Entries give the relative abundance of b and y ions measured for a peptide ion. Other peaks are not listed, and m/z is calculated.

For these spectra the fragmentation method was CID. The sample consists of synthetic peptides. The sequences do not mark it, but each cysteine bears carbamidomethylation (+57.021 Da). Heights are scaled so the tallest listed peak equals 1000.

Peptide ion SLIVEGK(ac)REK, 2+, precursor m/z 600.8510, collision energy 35
201.123 <260> <b2>
276.155 <20> <y2>
314.207 <400> <b3>
330.195 <50> <y5^2>
385.226 <90> <b7^2>
394.717 <50> <y6^2>
413.276 <190> <b4>
432.257 <120> <y3>
444.251 <550> <y7^2>
463.277 <40> <b8^2>
500.793 <1000> <y8^2>
527.798 <20> <b9^2>
542.318 <80> <b5>
557.335 <120> <y9^2>
659.383 <950> <y5>
769.445 <10> <b7>
788.426 <980> <y6>
887.495 <950> <y7>
925.547 <100> <b8>
1000.579 <200> <y8>
1054.589 <230> <b9>

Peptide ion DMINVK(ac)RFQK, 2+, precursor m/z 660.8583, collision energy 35
247.075 <160> <b2>
275.171 <40> <y2>
360.159 <100> <b3>
372.191 <20> <b6^2>
422.240 <80> <y3>
424.261 <30> <y6^2>
450.242 <60> <b7^2>
474.202 <120> <b4>
481.283 <310> <y7^2>
523.776 <50> <b8^2>
537.825 <550> <y8^2>
573.270 <180> <b5>
578.341 <240> <y4>
587.805 <50> <b9^2>
603.345 <1000> <y9^2>
743.376 <80> <b6>
748.446 <460> <y5>
847.515 <260> <y6>
899.477 <210> <b7>
961.558 <400> <y7>
1046.545 <200> <b8>
1074.642 <70> <y8>
1174.604 <340> <b9>

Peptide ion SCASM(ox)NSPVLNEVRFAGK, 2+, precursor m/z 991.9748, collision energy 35
578.341 <231> <y5>
677.409 <308> <y6>
754.249 <154> <b7>
789.409 <154> <y14^2>
806.452 <385> <y7>
832.925 <231> <y15^2>
851.302 <77> <b8>
854.893 <154> <b15^2>
868.443 <308> <y16^2>
890.411 <77> <b16^2>
918.922 <231> <b17^2>
920.495 <461> <y8>
948.459 <461> <y17^2>
950.371 <308> <b9>
1033.579 <461> <y9>
1063.455 <77> <b10>
1229.700 <1000> <y11>
1306.540 <154> <b12>
1316.732 <308> <y12>
1405.609 <77> <b13>
1430.775 <308> <y13>
1561.710 <154> <b14>
1779.815 <154> <b16>

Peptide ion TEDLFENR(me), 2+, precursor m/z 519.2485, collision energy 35
189.135 <20> <y1>
231.098 <330> <b2>
303.178 <130> <y2>
346.124 <290> <b3>
346.690 <20> <y5^2>
404.203 <40> <y6^2>
432.220 <370> <y3>
459.209 <280> <b4>
468.725 <20> <y7^2>
579.289 <680> <y4>
606.277 <150> <b5>
692.373 <190> <y5>
735.320 <50> <b6>
807.400 <1000> <y6>
849.362 <10> <b7>

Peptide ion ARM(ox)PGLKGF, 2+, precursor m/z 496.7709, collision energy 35
166.086 <56> <y1>
223.108 <139> <y2>
228.146 <28> <b2>
236.620 <28> <b4^2>
351.203 <194> <y3>
375.181 <333> <b3>
385.721 <111> <b7^2>
414.231 <500> <b8^2>
529.255 <56> <b5>
618.361 <111> <y6>
642.339 <1000> <b6>
765.396 <28> <y7>
770.434 <194> <b7>

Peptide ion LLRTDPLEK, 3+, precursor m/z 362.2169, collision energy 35
147.113 <20> <y1>
227.175 <70> <b2>
243.650 <270> <y4^2>
276.155 <30> <y2>
300.179 <530> <b5^2>
301.163 <20> <y5^2>
348.706 <30> <b6^2>
389.239 <50> <y3>
405.248 <20> <b7^2>
429.738 <500> <y7^2>
469.769 <20> <b8^2>
486.292 <1000> <y4>
599.351 <90> <b5>
601.319 <10> <y5>
696.404 <20> <b6>

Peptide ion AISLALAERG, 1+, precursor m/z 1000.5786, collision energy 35
361.183 <30> <y3>
385.245 <80> <b4>
432.220 <50> <y4>
456.282 <270> <b5>
545.304 <110> <y5>
569.366 <150> <b6>
616.341 <120> <y6>
640.403 <120> <b7>
729.425 <190> <y7>
769.445 <70> <b8>
816.457 <130> <y8>
925.547 <1000> <b9>
929.541 <70> <y9>

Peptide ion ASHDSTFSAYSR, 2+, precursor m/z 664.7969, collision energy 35
262.151 <30> <y2>
296.135 <30> <b3>
365.680 <20> <y6^2>
411.162 <90> <b4>
425.214 <70> <y3>
459.719 <20> <y8^2>
496.251 <60> <y4>
498.194 <40> <b5>
517.233 <10> <y9^2>
534.225 <20> <b10^2>
577.741 <40> <b11^2>
583.283 <170> <y5>
585.762 <1000> <y10^2>
599.242 <60> <b6>
629.278 <190> <y11^2>
730.352 <140> <y6>
746.310 <50> <b7>
831.400 <120> <y7>
833.342 <20> <b8>
904.380 <30> <b9>
918.432 <270> <y8>
1033.458 <350> <y9>
1067.443 <40> <b10>
1154.475 <30> <b11>

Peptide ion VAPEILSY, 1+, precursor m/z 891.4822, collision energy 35
397.208 <40> <b4>
495.281 <30> <y4>
510.292 <200> <b5>
623.376 <570> <b6>
710.408 <240> <b7>
721.377 <1000> <y6>
792.414 <30> <y7>

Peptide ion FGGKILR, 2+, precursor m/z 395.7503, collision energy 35
175.119 <180> <y1>
205.097 <110> <b2>
262.119 <50> <b3>
265.195 <40> <y4^2>
288.203 <220> <y2>
293.705 <330> <y5^2>
322.216 <1000> <y6^2>
390.214 <30> <b4>
401.287 <390> <y3>
503.298 <70> <b5>
529.382 <100> <y4>
586.404 <290> <y5>
616.382 <70> <b6>
643.425 <280> <y6>

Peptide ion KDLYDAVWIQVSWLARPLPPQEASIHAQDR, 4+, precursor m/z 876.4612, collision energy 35
299.823 <20> <y8^3>
313.654 <30> <y5^2>
342.837 <40> <y9^3>
353.674 <40> <b6^2>
357.213 <40> <b3>
370.196 <30> <y6^2>
385.523 <40> <y10^3>
413.712 <50> <y7^2>
418.204 <40> <y3>
449.230 <110> <y8^2>
450.225 <30> <y12^3>
487.920 <60> <y13^3>
489.242 <150> <y4>
496.248 <60> <b8^2>
513.752 <90> <y9^2>
520.277 <80> <b4>
552.790 <50> <b9^2>
572.304 <80> <y15^3>
577.781 <80> <y10^2>
626.300 <530> <y5>
633.678 <90> <y17^3>
635.304 <210> <b5>
649.016 <100> <b16^3>
666.353 <150> <b11^2>
674.834 <660> <y12^2>
681.367 <60> <b17^3>
695.704 <90> <y18^3>
706.341 <110> <b6>
709.869 <80> <b12^2>
724.715 <150> <y19^3>
731.376 <70> <y13^2>
739.385 <220> <y6>
751.412 <90> <b19^3>
757.738 <120> <y20^3>
779.902 <170> <y14^2>
783.763 <110> <b20^3>
800.424 <420> <y21^3>
802.909 <150> <b13^2>
805.409 <500> <b7>
826.417 <310> <y7>
838.119 <130> <y22^3>
857.953 <440> <y15^2>
859.451 <410> <b14^2>
869.464 <60> <b22^3>
893.471 <350> <y16^2>
894.970 <230> <b15^2>
897.454 <220> <y8>
900.145 <340> <y23^3>
922.153 <90> <b24^3>
933.168 <130> <y24^3>
950.013 <480> <y17^2>
956.847 <200> <y25^3>
959.848 <130> <b25^3>
973.020 <570> <b16^2>
991.488 <310> <b8>
995.189 <130> <y26^3>
1005.534 <140> <b26^3>
1021.547 <180> <b17^2>
1026.496 <230> <y9>
1029.214 <190> <b27^3>
1043.053 <520> <y18^2>
1049.544 <220> <y27^3>
1071.900 <230> <b28^3>
1078.089 <560> <b18^2>
1086.569 <1000> <y19^2>
1087.239 <660> <y28^3>
1104.572 <200> <b9>
1110.242 <490> <b29^3>
1125.581 <330> <y29^3>
1126.615 <170> <b19^2>
1136.103 <290> <y20^2>
1154.555 <110> <y10>
1175.141 <40> <b20^2>
1200.133 <260> <y21^2>
1232.631 <130> <b10>
1239.171 <60> <b21^2>
1251.608 <170> <y11>
1256.675 <200> <y22^2>
1303.692 <40> <b22^2>
1331.699 <50> <b11>
1339.210 <20> <b23^2>
1348.660 <90> <y12>
1349.714 <200> <y23^2>
1382.726 <30> <b24^2>
1418.731 <40> <b12>
1439.269 <40> <b25^2>
1492.281 <40> <y26^2>
1507.798 <30> <b26^2>
1558.797 <60> <y14>
1607.346 <10> <b28^2>
1687.868 <10> <y29^2>

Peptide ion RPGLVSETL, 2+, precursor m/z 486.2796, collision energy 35
233.150 <200> <y2>
254.161 <110> <b2>
311.183 <20> <b3>
362.192 <20> <y3>
370.208 <50> <b7^2>
420.732 <1000> <b8^2>
424.267 <120> <b4>
449.224 <90> <y4>
523.335 <250> <b5>
548.293 <50> <y5>
610.367 <70> <b6>
661.377 <40> <y6>
718.398 <40> <y7>
739.410 <370> <b7>
840.457 <370> <b8>